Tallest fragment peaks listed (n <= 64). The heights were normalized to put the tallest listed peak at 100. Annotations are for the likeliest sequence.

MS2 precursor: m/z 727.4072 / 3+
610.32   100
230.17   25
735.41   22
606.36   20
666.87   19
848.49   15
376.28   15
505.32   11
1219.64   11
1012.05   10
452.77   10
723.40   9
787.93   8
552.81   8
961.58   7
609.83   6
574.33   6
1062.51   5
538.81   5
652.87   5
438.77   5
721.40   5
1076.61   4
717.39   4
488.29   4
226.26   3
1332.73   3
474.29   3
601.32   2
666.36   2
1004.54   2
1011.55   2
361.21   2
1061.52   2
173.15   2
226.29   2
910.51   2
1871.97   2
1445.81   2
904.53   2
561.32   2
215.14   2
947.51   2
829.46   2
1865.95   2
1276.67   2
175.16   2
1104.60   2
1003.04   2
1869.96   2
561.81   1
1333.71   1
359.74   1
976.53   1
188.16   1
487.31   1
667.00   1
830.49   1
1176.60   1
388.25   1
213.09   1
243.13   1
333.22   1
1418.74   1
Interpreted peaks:
y1 +K[TMT6plex]	376.28
y2 +E	505.32
y3 +T	606.36
y4 +E	735.41
y5 +L	848.49
y6 +I	961.58
y7 +D	1076.61
y9 +AE	1276.67
y12(2+) +K[TMT6plex]GE	910.51
b1 +[TMT6plex]-M	361.21
b2(2+) +K[TMT6plex]	359.74
b3(2+) +G	388.25
b4 +E	904.53
b4(2+)	452.77
b5(2+) +A	488.29
b6 +E	1104.60
b6(2+)	552.81
b7 +D	1219.64
b7(2+)	610.32
b8 +I	1332.73
b8(2+)	666.87
b9 +L	1445.81
b9(2+)	723.40
b10(2+) +E	787.93
y2-H2O	487.31
y4-H2O	717.39
y5-H2O	830.49
b7-H2O(2+)	601.32
b11-H2O(2+)	829.46
a1	333.22
p-H2O(3+)	721.40
internal LE-CO	215.14
internal LE	243.13
intact tag	230.17
Best match: [TMT6plex]-MK[TMT6plex]GEAEDILETEK[TMT6plex]
Match confidence: 99%
PTMs: a TMT 6/10/11-plex tag on the N-terminus, a TMT 6/10/11-plex tag on K2 and a TMT 6/10/11-plex tag on K13
Elemental formula: C86[13C]12H165N18[15N]3O31S
Calculated monoisotopic mass: 2179.2015 Da
Error: -0.8 ppm
Matched intensity: 80%
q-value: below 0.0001
Source protein: Plasminogen receptor (KT) (PLGRKT, Q9HBL7)
Protein positions: 106-118
Species: Homo sapiens
Observed mass: 2179.200 Da

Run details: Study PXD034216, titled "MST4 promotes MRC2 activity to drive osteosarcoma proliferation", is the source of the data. Organism(s): Homo sapiens. Sample conditions: strain: SaOS-2; material: osteosarcoma cells; tmt mix: MST4 overexpression and empty vector control, three replicates each. Proteins were proteolysed with trypsin. Instrument used: Orbitrap Fusion. Fragmentation used: HCD.